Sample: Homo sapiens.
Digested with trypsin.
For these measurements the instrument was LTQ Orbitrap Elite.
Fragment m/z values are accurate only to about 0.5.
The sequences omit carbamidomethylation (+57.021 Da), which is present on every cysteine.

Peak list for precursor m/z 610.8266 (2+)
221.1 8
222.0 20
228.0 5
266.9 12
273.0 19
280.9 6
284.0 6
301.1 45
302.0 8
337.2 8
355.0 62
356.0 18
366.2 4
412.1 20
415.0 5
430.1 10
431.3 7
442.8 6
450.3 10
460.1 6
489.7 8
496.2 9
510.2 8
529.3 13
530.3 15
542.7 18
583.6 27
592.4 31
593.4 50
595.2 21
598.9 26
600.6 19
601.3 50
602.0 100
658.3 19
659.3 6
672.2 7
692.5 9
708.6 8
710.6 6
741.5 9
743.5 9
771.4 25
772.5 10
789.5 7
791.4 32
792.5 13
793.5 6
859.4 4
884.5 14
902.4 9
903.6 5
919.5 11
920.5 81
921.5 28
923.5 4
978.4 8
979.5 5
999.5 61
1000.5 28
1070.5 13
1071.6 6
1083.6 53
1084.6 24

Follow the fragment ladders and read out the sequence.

The precursor has m/z 610.8266 and charge 2+, which gives a neutral mass of 1219.639 Da.

Start at 19.018 (water plus a proton) and follow the y series from the C-terminus:
y 337.2: +318.2 = residues not identified by this step
y 450.3: +113.1 = L/I
y 692.5: +242.2 = maybe E + L/I, or K/Q + N; order not shown
y 791.4: +98.9 = V
y 920.5: +129.1 = E
y 1083.6: +163.1 = Y
End of the y ladder to MH+: 137.0 = H

b ions in order from the N-terminus, measured from a proton (1.007):
b2 301.1: +300.1 = maybe H + Y, or N + W; order not shown
b3 430.1: +129.0 = E
b4 529.3: +99.2 = V
b5 658.3: +129.0 = E
b6 771.4: +113.1 = L/I
b7 884.5: +113.1 = L/I
b8 999.5: +115.0 = D
b9 1070.5: +71.0 = A
Taking water and the last b ion from MH+ leaves 132.1 = residues not identified by this step

Together the steps give HYEVELLDA(132.1 Da), with each open stretch written as its mass. Any L could be I.

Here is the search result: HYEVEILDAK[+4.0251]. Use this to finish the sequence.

K[+4.0251] weighs 132.120, for the gap of 132.1.
Whole peptide: calculated 1219.639 Da, measured 1219.639.

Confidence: 0.99
Fragment ions: y3 +DAK[+4.0251] (337.2); y4 +L (450.3); y6 +EI (692.5); y7 +V (791.4); y8 +E (920.5); y9 +Y (1083.6); b2 +HY (301.1); b3 +E (430.1); b4 +V (529.3); b5 +E (658.3); b6 +I (771.4); b7 +L (884.5); b7++ (442.8); b8 +D (999.5); b9 +A (1070.5); b3-H2O (412.1); precursor-H2O++ (602.0); b5 isotope (659.3); b6 isotope (772.5); y7 isotope (792.5); y8 isotope (921.5); b8 isotope (1000.5); b9 isotope (1071.6); y9 isotope (1084.6)